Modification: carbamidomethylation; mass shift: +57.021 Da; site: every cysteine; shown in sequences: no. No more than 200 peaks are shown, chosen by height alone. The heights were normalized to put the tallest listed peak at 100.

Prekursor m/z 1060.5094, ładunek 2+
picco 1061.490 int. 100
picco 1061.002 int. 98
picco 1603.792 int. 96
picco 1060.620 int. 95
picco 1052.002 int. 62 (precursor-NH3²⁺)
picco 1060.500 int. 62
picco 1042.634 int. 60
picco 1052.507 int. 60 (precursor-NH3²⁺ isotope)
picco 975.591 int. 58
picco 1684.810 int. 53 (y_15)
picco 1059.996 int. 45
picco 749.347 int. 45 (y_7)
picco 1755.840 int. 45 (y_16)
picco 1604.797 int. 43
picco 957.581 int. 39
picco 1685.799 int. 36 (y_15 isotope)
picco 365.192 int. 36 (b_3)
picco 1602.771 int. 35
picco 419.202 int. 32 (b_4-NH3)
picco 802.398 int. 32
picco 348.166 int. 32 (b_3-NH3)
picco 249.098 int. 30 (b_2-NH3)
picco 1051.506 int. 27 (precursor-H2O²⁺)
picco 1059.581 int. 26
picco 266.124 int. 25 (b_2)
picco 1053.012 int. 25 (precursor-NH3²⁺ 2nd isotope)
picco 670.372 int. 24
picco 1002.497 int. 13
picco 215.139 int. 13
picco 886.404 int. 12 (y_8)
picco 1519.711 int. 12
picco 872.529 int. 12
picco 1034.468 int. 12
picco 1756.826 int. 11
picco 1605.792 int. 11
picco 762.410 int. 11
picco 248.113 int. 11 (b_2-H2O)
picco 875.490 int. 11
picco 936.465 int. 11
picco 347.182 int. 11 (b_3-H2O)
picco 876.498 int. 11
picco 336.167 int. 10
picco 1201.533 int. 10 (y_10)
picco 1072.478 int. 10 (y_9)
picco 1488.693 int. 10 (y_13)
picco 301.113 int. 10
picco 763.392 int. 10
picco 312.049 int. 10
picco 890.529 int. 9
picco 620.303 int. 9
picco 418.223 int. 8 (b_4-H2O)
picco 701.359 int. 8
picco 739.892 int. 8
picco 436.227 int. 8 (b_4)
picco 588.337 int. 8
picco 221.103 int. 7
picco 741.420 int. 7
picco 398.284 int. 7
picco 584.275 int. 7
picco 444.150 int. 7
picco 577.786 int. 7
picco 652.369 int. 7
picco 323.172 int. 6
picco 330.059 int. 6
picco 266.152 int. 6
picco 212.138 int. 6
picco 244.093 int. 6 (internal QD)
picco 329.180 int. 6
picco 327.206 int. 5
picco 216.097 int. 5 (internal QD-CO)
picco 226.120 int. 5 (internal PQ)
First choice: QHVAPVTSVEWHPQDSGVF
Reliability: 90%
Close rivals: n/a
Modified residues: none
Theoretical neutral mass: 2119.0123 Da
Precursor error: -3.8 ppm
Bonds covered: 8 of 18
From protein: Glutamate-rich WD repeat-containing protein 1 (GRWD1, Q9BQ67)
Precursor neutral mass: 2119.004 Da

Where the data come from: Organism(s): Homo sapiens. Recorded for this sample: material: cell lysate tryptic digest; method: 1D RP UHPLC-MS/MS, 600 min gradient. Ion dissociation was performed by HCD.